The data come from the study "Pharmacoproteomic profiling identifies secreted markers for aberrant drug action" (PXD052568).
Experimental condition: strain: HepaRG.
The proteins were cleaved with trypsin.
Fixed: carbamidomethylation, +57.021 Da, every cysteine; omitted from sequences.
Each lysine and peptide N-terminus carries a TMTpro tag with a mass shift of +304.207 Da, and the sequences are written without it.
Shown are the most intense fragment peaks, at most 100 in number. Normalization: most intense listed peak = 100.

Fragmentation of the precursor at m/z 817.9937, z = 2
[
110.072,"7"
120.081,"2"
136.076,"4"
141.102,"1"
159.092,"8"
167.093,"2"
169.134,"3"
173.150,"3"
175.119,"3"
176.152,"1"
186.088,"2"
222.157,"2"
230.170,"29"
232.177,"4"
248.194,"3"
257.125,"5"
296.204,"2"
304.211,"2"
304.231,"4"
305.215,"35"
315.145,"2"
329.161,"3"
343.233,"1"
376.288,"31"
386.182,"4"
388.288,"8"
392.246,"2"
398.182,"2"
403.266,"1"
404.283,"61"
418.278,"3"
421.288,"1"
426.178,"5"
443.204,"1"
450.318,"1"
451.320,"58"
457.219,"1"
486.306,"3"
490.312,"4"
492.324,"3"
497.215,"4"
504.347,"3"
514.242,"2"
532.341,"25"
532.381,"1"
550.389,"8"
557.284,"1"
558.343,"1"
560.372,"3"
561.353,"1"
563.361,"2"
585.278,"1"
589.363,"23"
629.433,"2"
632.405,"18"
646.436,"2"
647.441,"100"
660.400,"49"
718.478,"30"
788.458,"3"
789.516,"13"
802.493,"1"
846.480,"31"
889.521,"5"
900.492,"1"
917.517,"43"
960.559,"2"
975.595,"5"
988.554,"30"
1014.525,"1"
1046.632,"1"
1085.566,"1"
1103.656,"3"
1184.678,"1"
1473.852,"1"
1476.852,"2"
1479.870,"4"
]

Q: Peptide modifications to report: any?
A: None to report.

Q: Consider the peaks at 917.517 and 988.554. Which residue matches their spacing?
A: The residue mass of alanine (A) is 71.037, which matches the gap of 71.037.

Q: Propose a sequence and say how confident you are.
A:
1. VQGAWAAPVK (prob. 0.99)

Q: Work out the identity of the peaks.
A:
y1: 451.320
y2: 550.389
y3: 647.441
y4: 718.478
y5: 789.516
y6: 975.595
y7: 1046.632
y8: 1103.656
b1: 404.283
b2: 532.341
b3: 589.363
b4: 660.400
b5: 846.480
b6: 917.517
b7: 988.554
b9: 1184.678
y2-H2O: 532.381
y3-H2O: 629.433
b6-NH3: 900.492
a1: 376.288
a2: 504.347
a4: 632.405
a6: 889.521
a7: 960.559
internal QG: 186.088
internal QGA: 257.125
internal GAW: 315.145
internal AWA: 329.161
internal GAWA: 386.182
internal QGAW: 443.204
W immonium: 159.092
cleaved tag: 305.215

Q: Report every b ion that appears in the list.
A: b1, b2, b3, b4, b5, b6, b7 and b9.

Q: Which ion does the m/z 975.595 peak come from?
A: m/z 975.595 is labelled y6, which refers to the last 6 residues (WAAPVK), charge 1+.